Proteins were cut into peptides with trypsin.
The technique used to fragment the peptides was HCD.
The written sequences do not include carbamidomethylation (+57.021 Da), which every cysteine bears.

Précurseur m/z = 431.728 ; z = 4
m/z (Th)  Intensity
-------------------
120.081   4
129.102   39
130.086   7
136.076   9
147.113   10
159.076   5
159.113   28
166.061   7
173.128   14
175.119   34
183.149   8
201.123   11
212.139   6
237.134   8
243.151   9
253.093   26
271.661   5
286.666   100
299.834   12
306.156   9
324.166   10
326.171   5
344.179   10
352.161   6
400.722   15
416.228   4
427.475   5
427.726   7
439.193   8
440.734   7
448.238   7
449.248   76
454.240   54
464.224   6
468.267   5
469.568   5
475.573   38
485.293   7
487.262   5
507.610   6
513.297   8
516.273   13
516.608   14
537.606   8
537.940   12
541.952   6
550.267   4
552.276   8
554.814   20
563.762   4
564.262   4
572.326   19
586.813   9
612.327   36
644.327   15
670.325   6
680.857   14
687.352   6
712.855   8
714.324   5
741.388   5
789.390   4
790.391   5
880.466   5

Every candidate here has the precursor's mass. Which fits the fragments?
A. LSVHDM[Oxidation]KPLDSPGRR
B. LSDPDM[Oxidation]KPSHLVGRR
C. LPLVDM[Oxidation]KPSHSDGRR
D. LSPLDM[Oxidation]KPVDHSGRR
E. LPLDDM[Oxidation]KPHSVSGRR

Option A. Series b and y, matched ions: 19 for A, 4 for B, 3 for C, 5 for D and 4 for E.

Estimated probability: 0.99
Fragment assignments:
130.086,y3^3
173.128,a2
175.119,y1
201.123,b2
237.134,int VH
243.151,y4^2
253.093,int HD
286.666,y5^2
299.834,y8^3
306.156,int SVH-18
324.166,int SVH
326.171,int PLD
344.179,y6^2
352.161,int VHD
400.722,y7^2
427.475,prec-17^4
427.726,prec-17^4+i
439.193,int SVHD
440.734,y8-17^2
449.248,y8^2
468.267,y4-17
475.573,y12^3
485.293,y4
513.297,y9^2
537.606,y14^3
537.940,y14^3+i
552.276,b5
554.814,y10-64^2
572.326,y5
586.813,y10^2
612.327,y11-64^2
644.327,y11^2
670.325,y6-17
680.857,y12-64^2
687.352,y6
712.855,y12^2
880.466,y8-17